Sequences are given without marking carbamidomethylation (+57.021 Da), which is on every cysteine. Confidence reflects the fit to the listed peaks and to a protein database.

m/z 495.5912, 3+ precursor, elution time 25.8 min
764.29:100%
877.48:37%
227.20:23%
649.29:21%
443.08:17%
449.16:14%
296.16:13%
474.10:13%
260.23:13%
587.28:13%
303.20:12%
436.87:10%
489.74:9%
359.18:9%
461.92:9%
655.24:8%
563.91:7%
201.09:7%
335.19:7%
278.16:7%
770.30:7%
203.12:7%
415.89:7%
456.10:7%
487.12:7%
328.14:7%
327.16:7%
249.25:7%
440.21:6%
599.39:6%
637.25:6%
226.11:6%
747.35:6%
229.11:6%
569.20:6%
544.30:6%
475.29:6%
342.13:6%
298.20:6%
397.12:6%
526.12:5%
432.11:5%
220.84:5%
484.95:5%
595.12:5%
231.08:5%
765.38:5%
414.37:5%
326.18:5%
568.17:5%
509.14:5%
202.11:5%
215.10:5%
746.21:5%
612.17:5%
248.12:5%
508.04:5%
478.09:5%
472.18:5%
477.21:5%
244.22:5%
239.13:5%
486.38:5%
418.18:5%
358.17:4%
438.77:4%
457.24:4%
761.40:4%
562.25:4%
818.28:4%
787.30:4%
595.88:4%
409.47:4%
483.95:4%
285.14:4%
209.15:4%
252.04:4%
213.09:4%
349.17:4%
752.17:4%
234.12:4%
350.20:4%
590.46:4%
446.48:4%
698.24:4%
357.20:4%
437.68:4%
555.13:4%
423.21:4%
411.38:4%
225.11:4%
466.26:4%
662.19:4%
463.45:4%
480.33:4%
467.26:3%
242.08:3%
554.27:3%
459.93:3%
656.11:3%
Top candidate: TGHTEEDKLDVLK
Certainty: almost certain
Runners-up: none close
Mods: none
Molecular formula: C63H105N17O24
Calculated mass: 1483.7518 Da
Precursor mass error: -0.0 ppm
Intensity explained: 17%
Cleavages seen: 11 of 12
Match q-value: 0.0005
Protein's organism: Bacillus subtilis
Neutral mass: 1483.752 Da
Fragment annotation: 260.23 y2 | 359.18 y3 | 474.10 y4 | 587.28 y5 | 443.08 y11^3+ | 461.92 y12^3+ | 296.16 b3 | 397.12 b4 | 526.12 b5 | 655.24 b6 | 770.30 b7 | 489.74 p-H2O^3+ | 656.11 b6 iso1

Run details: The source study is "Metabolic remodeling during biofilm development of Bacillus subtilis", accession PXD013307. Sample: Bacillus subtilis subsp. subtilis NCIB 3610 = ATCC 6051 = DSM 10. The sample: strain: NCIB 3610; material: pellicle biofilm cells; time: 32 h. Enzyme used for proteolysis: trypsin. Fragmentation type: HCD. Low-resolution MS/MS; allow 0.5 m/z on fragment masses.